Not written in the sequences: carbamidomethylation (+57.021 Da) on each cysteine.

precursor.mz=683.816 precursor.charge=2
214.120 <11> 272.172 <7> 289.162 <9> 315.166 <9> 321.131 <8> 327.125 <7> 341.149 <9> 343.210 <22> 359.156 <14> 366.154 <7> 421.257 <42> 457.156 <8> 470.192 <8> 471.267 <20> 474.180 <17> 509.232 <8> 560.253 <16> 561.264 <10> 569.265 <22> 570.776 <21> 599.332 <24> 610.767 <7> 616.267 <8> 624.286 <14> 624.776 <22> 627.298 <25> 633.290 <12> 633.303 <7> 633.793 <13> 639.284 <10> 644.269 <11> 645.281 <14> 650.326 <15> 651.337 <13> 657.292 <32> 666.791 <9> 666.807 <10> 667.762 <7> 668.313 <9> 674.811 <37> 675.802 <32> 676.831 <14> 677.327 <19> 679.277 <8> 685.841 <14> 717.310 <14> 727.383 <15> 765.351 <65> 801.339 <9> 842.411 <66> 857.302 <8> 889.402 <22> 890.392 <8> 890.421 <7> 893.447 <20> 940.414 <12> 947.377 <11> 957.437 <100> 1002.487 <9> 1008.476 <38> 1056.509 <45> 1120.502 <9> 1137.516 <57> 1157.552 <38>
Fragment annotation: y3 421.257 | y5 650.326 | y6 765.351 | y7 893.447 | y8 1008.476 | y9 1137.516 | y9 2+ 569.265 | y10 2+ 633.290 | b3 359.156 | b4 474.180 | b6 717.310 | y5-NH3 633.303 | y9-NH3 1120.502 | y9-H2O 2+ 560.253 | y10-H2O 2+ 624.286 | y10-NH3 2+ 624.776 | b3-H2O 341.149 | b4-NH3 457.156 | precursor-H2O 2+ 674.811 | y10 2+ isotope 633.793
Best match: TQEDKDNDVFR
Reliability: confident
Other candidates: none found
Modified residues: none
Calculated monoisotopic mass: 1365.6161 Da
Explained intensity: 37%
Backbone bonds with an ion: 7 of 10
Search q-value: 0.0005

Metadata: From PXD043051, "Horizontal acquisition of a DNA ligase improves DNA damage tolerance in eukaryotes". The sample was obtained from Adineta vaga. Sample conditions: material: whole animal soluble protein extract. The digest was prepared with trypsin. The mass spectrometer used for acquisition was timsTOF Pro.